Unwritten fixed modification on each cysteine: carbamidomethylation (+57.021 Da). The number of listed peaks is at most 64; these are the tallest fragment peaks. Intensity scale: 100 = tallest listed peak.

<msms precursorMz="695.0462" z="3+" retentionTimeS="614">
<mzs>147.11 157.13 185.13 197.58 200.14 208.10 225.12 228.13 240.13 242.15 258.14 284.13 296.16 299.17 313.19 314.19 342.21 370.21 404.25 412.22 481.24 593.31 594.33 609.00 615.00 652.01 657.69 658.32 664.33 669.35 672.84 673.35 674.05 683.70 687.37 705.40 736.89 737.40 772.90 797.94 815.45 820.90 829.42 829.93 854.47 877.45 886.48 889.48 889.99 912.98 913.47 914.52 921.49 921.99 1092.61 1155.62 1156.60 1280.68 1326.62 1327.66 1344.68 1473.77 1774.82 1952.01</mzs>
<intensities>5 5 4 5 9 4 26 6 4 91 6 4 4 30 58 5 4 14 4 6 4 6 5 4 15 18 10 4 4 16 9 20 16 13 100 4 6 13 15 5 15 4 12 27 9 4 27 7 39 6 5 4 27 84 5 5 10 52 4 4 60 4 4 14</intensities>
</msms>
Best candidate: LQALNAKPEGM[Oxidation]VKPGEKEK
Estimated probability: 0.99
Modifications: oxidation on M11
Elemental formula: C90H155N25O29S
Theoretical neutral mass: 2082.1143 Da
Precursor mass error: +1.2 ppm
Explained intensity: 61%
Backbone bonds with an ion: 10 of 18
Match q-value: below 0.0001
Protein match: Sorting nexin MVP1 (SMACR_02076, A0A8S8ZVA5)
Taxon: Sordaria macrospora
Labelled peaks: 147.11: y1 | 404.25: y3 | 687.37: y6 | 815.45: y7 | 914.52: y8 | 1344.68: y12 | 672.84: y12 2+ | 736.89: y13 2+ | 829.42: y15 2+ | 921.49: y17 2+ | 242.15: b2 | 313.19: b3 | 258.14: y2-H2O | 669.35: y6-H2O | 1280.68: y12-CH4SO | 1327.66: y12-NH3 | 664.33: y12-NH3 2+ | 820.90: y15-NH3 2+ | 877.45: y16-NH3 2+ | 912.98: y17-NH3 2+ | 1952.01: y18-H2O | 225.12: b2-NH3 | 296.16: b3-NH3 | 594.33: b6-NH3 | 157.13: AL-CO internal | 185.13: AL internal | 200.14: AK internal | 228.13: LN internal | 284.13: PEG internal | 299.17: ALN internal | 370.21: ALNA internal | 412.22: KPEG internal | 658.32: PEGM[Oxidation]VK internal

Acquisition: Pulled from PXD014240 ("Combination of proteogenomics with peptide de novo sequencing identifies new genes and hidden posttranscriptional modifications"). The sample analysed here came from Sordaria macrospora. Conditions of this sample: strain: R19027 (wild type); genotype: wild type; genome: PRJNA391581; material: mycelium; time: 7 days; medium: BMM liquid medium; method: trypsin digestion, pH 8. Protease used: trypsin.